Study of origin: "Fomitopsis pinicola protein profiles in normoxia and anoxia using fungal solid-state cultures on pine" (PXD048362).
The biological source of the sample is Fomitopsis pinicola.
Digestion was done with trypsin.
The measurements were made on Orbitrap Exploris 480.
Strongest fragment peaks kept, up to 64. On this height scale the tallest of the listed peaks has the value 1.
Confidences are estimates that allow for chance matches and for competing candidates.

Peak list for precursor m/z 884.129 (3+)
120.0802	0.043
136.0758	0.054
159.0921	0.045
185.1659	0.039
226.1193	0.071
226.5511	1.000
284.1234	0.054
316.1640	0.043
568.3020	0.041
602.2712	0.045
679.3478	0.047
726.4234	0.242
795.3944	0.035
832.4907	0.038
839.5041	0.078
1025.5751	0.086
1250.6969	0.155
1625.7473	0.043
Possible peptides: {"ATEATGALPAFQQNPQWLPVNIAGR": "60%", "none of these": "40%"}
Precursor neutral mass: 2649.365 Da
Ions assigned: 726.4234 -> y_7 | 839.5041 -> y_8 +L | 1025.5751 -> y_9 +W | 1250.6969 -> y_11 +PQ | 602.2712 -> b_7 | 284.1234 -> b_3-H2O | 316.1640 -> internal-PAF | 120.0802 -> imm(F) | 159.0921 -> imm(W)